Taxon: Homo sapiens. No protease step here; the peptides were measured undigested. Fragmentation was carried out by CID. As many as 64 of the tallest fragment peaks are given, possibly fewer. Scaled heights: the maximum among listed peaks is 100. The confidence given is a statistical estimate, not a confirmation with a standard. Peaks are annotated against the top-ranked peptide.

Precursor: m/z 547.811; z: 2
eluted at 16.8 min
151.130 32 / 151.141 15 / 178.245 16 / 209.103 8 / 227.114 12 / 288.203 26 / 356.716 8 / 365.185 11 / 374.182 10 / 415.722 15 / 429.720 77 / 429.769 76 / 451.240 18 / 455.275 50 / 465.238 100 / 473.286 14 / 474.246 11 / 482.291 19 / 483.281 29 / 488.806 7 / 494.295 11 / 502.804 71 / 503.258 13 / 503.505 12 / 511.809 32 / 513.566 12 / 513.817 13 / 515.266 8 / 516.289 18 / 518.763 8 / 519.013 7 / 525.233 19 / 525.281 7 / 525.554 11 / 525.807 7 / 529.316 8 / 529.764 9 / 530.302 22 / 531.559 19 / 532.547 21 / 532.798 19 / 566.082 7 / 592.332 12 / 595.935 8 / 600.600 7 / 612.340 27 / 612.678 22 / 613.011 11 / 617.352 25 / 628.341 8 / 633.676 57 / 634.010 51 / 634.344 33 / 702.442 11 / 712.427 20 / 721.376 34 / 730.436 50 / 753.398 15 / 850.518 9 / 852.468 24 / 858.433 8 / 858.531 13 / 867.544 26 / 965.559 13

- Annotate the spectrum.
  365.185 y3+; 617.352 b5+; 730.436 b6+; 858.531 b7+; 429.769 b7++; 473.286 b8++; 712.427 b6-H2O+; 356.716 b6-H2O++; 702.442 a6+

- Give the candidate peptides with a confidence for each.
  GRFQKIKSM
Certainty: 95%

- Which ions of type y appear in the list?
  y3.

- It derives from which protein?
  Spectrin alpha chain, non-erythrocytic 1 (SPTAN1, Q13813), residues 1744 to 1752.

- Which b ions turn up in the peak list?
  b5, b6, b7 and b8.

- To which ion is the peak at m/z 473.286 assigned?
  The ion b8++ gives the peak at m/z 473.286; it corresponds to the first 8 residues (GRFQKIKS), charge 2+.